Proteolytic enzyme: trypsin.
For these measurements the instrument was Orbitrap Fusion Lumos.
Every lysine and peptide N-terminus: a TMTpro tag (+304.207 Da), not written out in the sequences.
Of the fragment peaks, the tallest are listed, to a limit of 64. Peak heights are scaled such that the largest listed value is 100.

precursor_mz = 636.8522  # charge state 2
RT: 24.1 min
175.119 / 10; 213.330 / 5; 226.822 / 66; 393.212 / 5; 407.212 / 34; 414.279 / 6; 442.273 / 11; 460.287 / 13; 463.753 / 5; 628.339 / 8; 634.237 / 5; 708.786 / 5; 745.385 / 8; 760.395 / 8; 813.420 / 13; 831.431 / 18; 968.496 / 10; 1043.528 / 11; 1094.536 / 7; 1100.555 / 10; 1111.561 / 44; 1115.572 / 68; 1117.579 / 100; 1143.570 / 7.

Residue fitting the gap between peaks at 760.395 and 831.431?
The two peaks differ by 71.036; this matches alanine (A), residue mass 71.037.

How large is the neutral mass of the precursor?
Neutral mass = 2 × (m/z − 1.00728) = 1271.690 Da.

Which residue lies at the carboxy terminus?
Arginine, R.

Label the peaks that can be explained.
y1 +R at 175.119 | y4 +IAT at 460.287 | y7 +NGE at 760.395 | y8 +A at 831.431 | b1 +H at 442.273 | b5 at 813.420 | b5^2 at 407.212 | b6^2 +I at 463.753 | a1 at 414.279 | precursor-17^2 at 628.339

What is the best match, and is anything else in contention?
HANGEIATR
Estimated confidence: firm, 99%